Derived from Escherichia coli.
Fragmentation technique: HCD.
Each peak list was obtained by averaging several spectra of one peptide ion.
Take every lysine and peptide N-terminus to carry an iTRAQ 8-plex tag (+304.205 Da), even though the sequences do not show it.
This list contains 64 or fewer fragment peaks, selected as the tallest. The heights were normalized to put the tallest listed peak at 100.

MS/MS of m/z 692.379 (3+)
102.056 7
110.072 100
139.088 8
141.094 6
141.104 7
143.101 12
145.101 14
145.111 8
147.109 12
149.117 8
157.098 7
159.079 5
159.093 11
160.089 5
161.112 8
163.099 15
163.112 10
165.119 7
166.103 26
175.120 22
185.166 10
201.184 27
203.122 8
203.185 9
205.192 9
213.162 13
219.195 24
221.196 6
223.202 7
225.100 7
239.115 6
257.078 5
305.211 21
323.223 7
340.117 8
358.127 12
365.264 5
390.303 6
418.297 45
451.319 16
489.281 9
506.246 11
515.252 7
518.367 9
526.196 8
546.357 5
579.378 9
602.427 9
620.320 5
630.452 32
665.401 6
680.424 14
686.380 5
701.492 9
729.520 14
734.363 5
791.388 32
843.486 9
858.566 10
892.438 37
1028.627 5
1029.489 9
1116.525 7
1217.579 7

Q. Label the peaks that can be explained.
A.
175.120 y1
489.281 y5
620.320 y6
734.363 y7
791.388 y8
892.438 y9
1029.489 y10
515.252 y10^2
1116.525 y11
1217.579 y12
418.297 b1
630.452 b3
729.520 b4
858.566 b5
506.246 y10-H2O^2
1028.627 b7-H2O
390.303 a1
686.380 p-H2O^3
159.079 TG internal
185.166 VL-CO internal
213.162 VL internal
225.100 SH internal
239.115 HT internal
102.056 Imm-E
110.072 Imm-H
305.211 whole tag

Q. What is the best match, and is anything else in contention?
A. IVLVETSHTGNMGSVAR
Posterior probability: 0.99

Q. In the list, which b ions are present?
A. b1, b3, b4 and b5.

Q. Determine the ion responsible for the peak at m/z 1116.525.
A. m/z: 1116.525 | Ion: y11 | Description: the last 11 residues (SHTGNMGSVAR), charge 1+

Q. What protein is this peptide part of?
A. tRNA (cytidine/uridine-2'-O-)-methyltransferase TrmJ (trmJ, P0AE01), residues 7 to 23.